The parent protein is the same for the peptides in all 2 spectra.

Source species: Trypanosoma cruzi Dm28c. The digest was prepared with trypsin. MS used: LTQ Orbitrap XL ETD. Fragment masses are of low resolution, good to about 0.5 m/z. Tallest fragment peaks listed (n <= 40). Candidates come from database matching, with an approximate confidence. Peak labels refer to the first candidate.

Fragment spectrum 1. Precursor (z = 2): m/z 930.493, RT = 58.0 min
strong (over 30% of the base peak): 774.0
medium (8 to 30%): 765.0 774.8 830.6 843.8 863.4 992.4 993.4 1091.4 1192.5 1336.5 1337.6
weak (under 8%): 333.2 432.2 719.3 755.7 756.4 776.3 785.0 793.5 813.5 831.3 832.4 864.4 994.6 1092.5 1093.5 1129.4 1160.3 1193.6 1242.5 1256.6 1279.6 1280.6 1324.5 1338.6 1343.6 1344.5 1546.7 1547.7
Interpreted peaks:
mz,ion
333.2,y3 +EGK
432.2,y4 +V
776.3,y7 +C[+57.0215]AI
863.4,y8 +S
992.4,y9 +E
1091.4,y10 +V
1192.5,y11 +T
1279.6,y12 +S
1336.5,y13 +G
1546.7,y15 +PI
774.0,y15++
830.6,y16++ +L
765.0,y15-H2O++
864.4,y8 isotope
993.4,y9 isotope
1092.5,y10 isotope
1193.6,y11 isotope
1337.6,y13 isotope
1547.7,y15 isotope
Best hit: LSLPIGSTVESC[+57.0215]AIVEGK [very strong, 99%]

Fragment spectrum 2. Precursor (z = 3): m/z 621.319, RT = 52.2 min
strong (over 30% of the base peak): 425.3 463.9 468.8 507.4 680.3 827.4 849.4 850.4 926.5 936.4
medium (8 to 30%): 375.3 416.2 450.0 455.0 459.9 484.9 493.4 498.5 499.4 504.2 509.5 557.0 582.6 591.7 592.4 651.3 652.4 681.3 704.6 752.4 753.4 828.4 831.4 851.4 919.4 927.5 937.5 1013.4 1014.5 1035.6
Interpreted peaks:
mz,ion
375.3,y3 +VTR
504.2,y4 +E
651.3,y5 +F
752.4,y6 +T
849.4,y7 +P
425.3,y7++
936.4,y8 +S
468.8,y8++
1035.6,y9 +V
591.7,y10++ +F
680.3,b6
827.4,b7 +F
926.5,b8 +V
463.9,b8++
1013.4,b9 +S
507.4,b9++
831.4,y7-H2O
919.4,y8-NH3
652.4,y5 isotope
681.3,b6 isotope
753.4,y6 isotope
828.4,b7 isotope
850.4,y7 isotope
927.5,b8 isotope
937.5,y8 isotope
Best hit: VHENSLFVSPTFEVTR [very strong, 99%]

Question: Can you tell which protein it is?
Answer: ER membrane protein complex subunit 1 (TCDM_02452, V5BW22).

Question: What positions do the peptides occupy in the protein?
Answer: LSLPIGSTVESCAIVEGK (120-137), VHENSLFVSPTFEVTR (440-455).

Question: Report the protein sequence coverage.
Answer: 4% (34 of 809 residues).